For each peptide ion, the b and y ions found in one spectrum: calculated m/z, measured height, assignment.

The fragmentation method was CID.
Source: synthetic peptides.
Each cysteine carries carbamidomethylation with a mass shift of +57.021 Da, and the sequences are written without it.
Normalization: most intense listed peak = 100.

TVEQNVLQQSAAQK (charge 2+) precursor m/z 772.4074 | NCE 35
• 275.171; 6 "y2"
• 330.166; 3 "b3"
• 346.208; 23 "y3"
• 417.246; 21 "y4"
• 437.243; 1 "y8(2+)"
• 458.225; 5 "b4"
• 486.777; 2 "y9(2+)"
• 504.278; 39 "y5"
• 543.799; 2 "y10(2+)"
• 572.267; 7 "b5"
• 607.828; 14 "y11(2+)"
• 632.336; 42 "y6"
• 671.336; 32 "b6"
• 672.349; 56 "y12(2+)"
• 721.884; 2 "y13(2+)"
• 760.395; 52 "y7"
• 784.420; 7 "b7"
• 873.479; 100 "y8"
• 912.479; 18 "b8"
• 972.547; 18 "y9"
• 1040.537; 20 "b9"
• 1086.590; 28 "y10"
• 1127.569; 17 "b10"
• 1198.606; 14 "b11"
• 1214.649; 10 "y11"
• 1269.643; 11 "b12"
• 1343.691; 11 "y12"
• 1397.702; 17 "b13"

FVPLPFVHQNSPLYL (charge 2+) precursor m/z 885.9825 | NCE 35
• 247.144; 1 "b2"
• 295.165; 2 "y2"
• 344.197; 1 "b3"
• 408.249; 1 "y3"
• 457.281; 3 "b4"
• 469.268; 1 "b8(2+)"
• 505.302; 9 "y4"
• 535.785; 1 "y9(2+)"
• 554.334; 2 "b5"
• 590.319; 1 "b10(2+)"
• 592.334; 4 "y5"
• 609.319; 1 "y10(2+)"
• 633.835; 1 "b11(2+)"
• 657.846; 8 "y11(2+)"
• 682.362; 1 "b12(2+)"
• 701.402; 1 "b6"
• 706.377; 1 "y6"
• 714.388; 1 "y12(2+)"
• 738.904; 9 "b13(2+)"
• 762.914; 100 "y13(2+)"
• 800.471; 2 "b7"
• 812.448; 9 "y14(2+)"
• 820.435; 26 "b14(2+)"
• 834.436; 1 "y7"
• 937.529; 1 "b8"
• 971.495; 5 "y8"
• 1065.588; 1 "b9"
• 1070.563; 1 "y9"
• 1179.631; 2 "b10"
• 1217.631; 1 "y10"
• 1266.663; 9 "b11"
• 1314.684; 20 "y11"
• 1363.716; 1 "b12"
• 1427.768; 1 "y12"
• 1476.800; 2 "b13"
• 1524.821; 4 "y13"
• 1623.889; 1 "y14"
• 1639.863; 1 "b14"

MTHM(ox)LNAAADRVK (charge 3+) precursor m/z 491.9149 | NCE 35
• 147.113; 2 "y1"
• 201.645; 9 "y3(2+)"
• 233.095; 11 "b2"
• 246.181; 4 "y2"
• 259.099; 2 "b4(2+)"
• 259.158; 2 "y4(2+)"
• 294.677; 13 "y5(2+)"
• 330.195; 17 "y6(2+)"
• 365.714; 9 "y7(2+)"
• 370.154; 9 "b3"
• 372.662; 7 "b6(2+)"
• 402.282; 11 "y3"
• 408.181; 28 "b7(2+)"
• 422.735; 7 "y8(2+)"
• 443.699; 13 "b8(2+)"
• 479.218; 29 "b9(2+)"
• 479.277; 29 "y9(2+)"
• 517.190; 26 "b4"
• 517.309; 26 "y4"
• 536.731; 3 "b10(2+)"
• 552.795; 34 "y10(2+)"
• 588.346; 80 "y5"
• 614.782; 11 "b11(2+)"
• 621.325; 100 "y11(2+)"
• 630.274; 7 "b5"
• 659.383; 28 "y6"
• 664.316; 36 "b12(2+)"
• 671.848; 44 "y12(2+)"
• 730.421; 13 "y7"
• 744.317; 6 "b6"
• 815.354; 14 "b7"
• 844.464; 2 "y8"
• 886.391; 4 "b8"
• 957.428; 1 "b9"
• 957.548; 1 "y9"
• 1072.455; 3 "b10"
• 1104.583; 1 "y10"

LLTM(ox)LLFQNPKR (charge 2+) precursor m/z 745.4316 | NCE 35
• 227.175; 3 "b2"
• 303.214; 3 "y2"
• 328.223; 5 "b3"
• 395.222; 3 "y6(2+)"
• 400.267; 33 "y3"
• 475.258; 10 "b4"
• 508.306; 4 "y8(2+)"
• 514.310; 47 "y4"
• 581.824; 22 "y9(2+)"
• 588.343; 24 "b5"
• 632.348; 92 "y10(2+)"
• 642.368; 60 "y5"
• 658.376; 8 "b11(2+)"
• 688.890; 30 "y11(2+)"
• 701.427; 44 "b6"
• 789.437; 100 "y6"
• 848.495; 10 "b7"
• 902.521; 63 "y7"
• 976.554; 12 "b8"
• 1015.605; 22 "y8"
• 1090.597; 16 "b9"
• 1162.640; 8 "y9"
• 1187.649; 4 "b10"
• 1263.688; 8 "y10"
• 1315.744; 9 "b11"

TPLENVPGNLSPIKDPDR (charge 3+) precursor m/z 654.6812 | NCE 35
• 199.108; 2 "b2"
• 290.146; 1 "y2"
• 312.192; 7 "b3"
• 315.664; 1 "y5(2+)"
• 372.206; 1 "y6(2+)"
• 387.199; 89 "y3"
• 420.732; 16 "y7(2+)"
• 441.234; 13 "b4"
• 464.248; 5 "y8(2+)"
• 502.226; 7 "y4"
• 520.790; 2 "y9(2+)"
• 555.277; 8 "b5"
• 577.812; 1 "y10(2+)"
• 606.323; 4 "y11(2+)"
• 630.321; 7 "y5"
• 654.849; 1 "y12(2+)"
• 704.383; 18 "y13(2+)"
• 730.909; 1 "b14(2+)"
• 743.405; 3 "y6"
• 751.398; 1 "b7"
• 761.405; 49 "y14(2+)"
• 788.422; 100 "b15(2+)"
• 808.420; 3 "b8"
• 825.926; 47 "y15(2+)"
• 840.457; 35 "y7"
• 882.468; 39 "y16(2+)"
• 894.462; 17 "b17(2+)"
• 922.463; 35 "b9"
• 927.489; 12 "y8"
• 1035.547; 3 "b10"
• 1040.573; 1 "y9"
• 1122.579; 5 "b11"
• 1154.616; 1 "y10"
• 1308.691; 3 "y12"
• 1332.716; 1 "b13"
• 1407.759; 1 "y13"

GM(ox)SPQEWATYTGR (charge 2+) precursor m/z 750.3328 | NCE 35
• 232.140; 8 "y2"
• 292.096; 8 "b3"
• 333.188; 33 "y3"
• 389.149; 1 "b4"
• 492.233; 1 "y8(2+)"
• 496.251; 47 "y4"
• 517.208; 4 "b5"
• 556.262; 3 "y9(2+)"
• 597.299; 65 "y5"
• 604.788; 100 "y10(2+)"
• 646.250; 13 "b6"
• 648.304; 86 "y11(2+)"
• 668.336; 71 "y6"
• 721.822; 8 "y12(2+)"
• 832.329; 26 "b7"
• 854.416; 57 "y7"
• 903.367; 25 "b8"
• 983.458; 27 "y8"
• 1004.414; 20 "b9"
• 1111.517; 6 "y9"
• 1167.478; 23 "b10"
• 1208.569; 47 "y10"
• 1268.525; 11 "b11"
• 1295.601; 25 "y11"
• 1325.547; 3 "b12"